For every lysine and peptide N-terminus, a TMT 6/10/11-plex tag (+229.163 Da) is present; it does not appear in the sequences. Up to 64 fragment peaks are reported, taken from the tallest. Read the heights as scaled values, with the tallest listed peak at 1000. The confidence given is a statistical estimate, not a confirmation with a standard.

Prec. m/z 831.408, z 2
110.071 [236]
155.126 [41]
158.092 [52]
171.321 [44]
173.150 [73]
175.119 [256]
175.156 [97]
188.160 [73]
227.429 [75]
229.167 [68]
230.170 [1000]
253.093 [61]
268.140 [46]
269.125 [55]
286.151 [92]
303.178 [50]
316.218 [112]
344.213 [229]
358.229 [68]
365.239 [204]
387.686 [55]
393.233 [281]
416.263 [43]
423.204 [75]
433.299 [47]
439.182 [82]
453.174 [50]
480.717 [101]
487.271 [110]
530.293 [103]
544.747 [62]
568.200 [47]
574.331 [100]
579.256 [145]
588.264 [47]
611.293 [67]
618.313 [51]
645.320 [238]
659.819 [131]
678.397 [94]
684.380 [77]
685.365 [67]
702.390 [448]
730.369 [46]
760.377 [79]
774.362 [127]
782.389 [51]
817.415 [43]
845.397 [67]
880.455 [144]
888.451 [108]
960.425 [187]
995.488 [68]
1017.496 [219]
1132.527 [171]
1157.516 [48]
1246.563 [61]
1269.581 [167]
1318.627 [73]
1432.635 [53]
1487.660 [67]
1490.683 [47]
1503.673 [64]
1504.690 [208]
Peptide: YHDEADQSALQR
Estimated confidence: confident
Modifications: only the fixed ones | Theoretical neutral mass: 1660.8008 Da | Cleavages seen: 11 of 11 | Stretches of unproven order: none
Annotation: tag ion = 230.170; y(6) = 702.390; b(1) = 393.233; y(1) = 175.119; b(3) = 645.320; imm(H) = 110.071; y(9) = 1017.496; a(1) = 365.239; b(6) = 960.425; y(10) = 1132.527; y(11) = 1269.581; b(8)-18^2+ = 579.256; b(4) = 774.362; y(8) = 888.451; b(2) = 530.293; b(6)^2+ = 480.717; y(5) = 574.331; y(2)-17 = 286.151; y(6)-18 = 684.380; y(6)-17 = 685.365; b(5) = 845.397; b(7)^2+ = 544.747; b(9) = 1246.563; int HD = 253.093; y(1)-17 = 158.092; y(2) = 303.178; int HDEA = 453.174; b(8)-18 = 1157.516; b(8)^2+ = 588.264; y(3) = 416.263; y(7) = 817.415

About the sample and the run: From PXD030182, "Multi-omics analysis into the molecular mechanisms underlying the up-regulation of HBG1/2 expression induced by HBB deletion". The material is from Homo sapiens. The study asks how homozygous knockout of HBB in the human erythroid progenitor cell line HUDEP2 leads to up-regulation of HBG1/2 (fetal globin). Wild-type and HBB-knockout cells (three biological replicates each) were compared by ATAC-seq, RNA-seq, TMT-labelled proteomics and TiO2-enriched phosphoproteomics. The sample: strain: HUDEP2; material: cells; mixed conditions: wild type and HBB knockout. For digestion, trypsin was used. Fragmentation by HCD; spectra measured on LTQ Orbitrap.